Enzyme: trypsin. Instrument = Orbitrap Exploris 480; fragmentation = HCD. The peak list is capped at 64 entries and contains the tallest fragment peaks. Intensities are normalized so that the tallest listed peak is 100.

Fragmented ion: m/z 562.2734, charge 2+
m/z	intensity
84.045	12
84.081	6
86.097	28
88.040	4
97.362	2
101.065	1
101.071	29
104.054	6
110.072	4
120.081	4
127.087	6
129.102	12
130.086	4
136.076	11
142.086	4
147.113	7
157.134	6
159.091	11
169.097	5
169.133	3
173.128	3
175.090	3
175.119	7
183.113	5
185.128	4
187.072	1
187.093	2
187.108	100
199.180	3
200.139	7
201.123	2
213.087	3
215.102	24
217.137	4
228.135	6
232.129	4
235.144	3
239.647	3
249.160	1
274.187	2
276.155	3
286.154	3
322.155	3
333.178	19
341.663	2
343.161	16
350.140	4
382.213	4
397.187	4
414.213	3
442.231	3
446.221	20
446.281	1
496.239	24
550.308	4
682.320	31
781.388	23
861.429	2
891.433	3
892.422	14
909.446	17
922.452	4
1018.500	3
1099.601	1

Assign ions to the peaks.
{"147.11": "y1", "276.16": "y2", "333.18": "y3", "496.24": "y4", "682.32": "y5", "341.66": "y5++", "781.39": "y6", "909.45": "y7", "215.10": "b2", "343.16": "b3", "442.23": "b4", "129.10": "y1-H2O", "130.09": "y1-NH3", "891.43": "y7-H2O", "892.42": "y7-NH3", "446.22": "y7-H2O++", "88.04": "a1", "187.11": "a2", "187.07": "internal GE", "200.14": "internal VQ-CO", "228.14": "internal VQ", "286.15": "internal VW", "414.21": "internal QVW", "84.05": "imm E-H2O", "84.08": "imm K-NH3", "101.07": "imm Q", "136.08": "imm Y", "159.09": "imm W"}

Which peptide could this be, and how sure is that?
DVQVWYGEK 99%

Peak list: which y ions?
y1, y2, y3, y4, y5, y6 and y7.

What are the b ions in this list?
b2, b3 and b4.

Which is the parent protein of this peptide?
Phosphate ABC transporter ATP-binding protein, PhoT family (Pden_4327, A1BA47), residues 22 to 30.